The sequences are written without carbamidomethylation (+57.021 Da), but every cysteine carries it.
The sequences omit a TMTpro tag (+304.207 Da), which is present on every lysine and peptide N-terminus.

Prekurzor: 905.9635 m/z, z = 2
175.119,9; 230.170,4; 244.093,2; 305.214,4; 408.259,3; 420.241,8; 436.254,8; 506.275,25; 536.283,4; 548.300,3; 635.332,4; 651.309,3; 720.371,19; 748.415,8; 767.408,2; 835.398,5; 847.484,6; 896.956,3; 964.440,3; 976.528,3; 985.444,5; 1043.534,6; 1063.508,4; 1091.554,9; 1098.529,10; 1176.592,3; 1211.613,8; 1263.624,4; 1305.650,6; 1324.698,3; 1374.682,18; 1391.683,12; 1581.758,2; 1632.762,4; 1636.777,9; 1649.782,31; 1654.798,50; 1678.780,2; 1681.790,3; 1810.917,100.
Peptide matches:
#1 DQSLVEDVDTMVR (prob. 0.99)
Elemental formula: C69[13C]7H128N18[15N]2O28S; Calculated mass: 1809.9103 Da; Precursor mass error: +1.2 ppm; Intensity explained: 57%; Cleavages seen: 9 of 12; Stretches of unproven order: V8-D9, T10-V12
Explained peaks: 175.119 (y1), 305.214 (tag ion), 420.241 (b1), 506.275 (y4), 548.300 (b2), 635.332 (b3), 720.371 (y6), 748.415 (b4), 835.398 (y7), 847.484 (b5), 896.956 (p-H2O 2+), 964.440 (y8), 976.528 (b6), 1063.508 (y9), 1091.554 (b7), 1176.592 (y10), 1263.624 (y11), 1305.650 (b9), 1391.683 (y12), 1810.917 (p)

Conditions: The material is from Rattus norvegicus. Sample details: material: hippocampus; time: young adult (8 weeks old at start); tmt mix: ethanol gavage and water gavage rats; fraction: 9. Peptides were generated by digestion with trypsin. Mass spectrometer used: Q Exactive HF.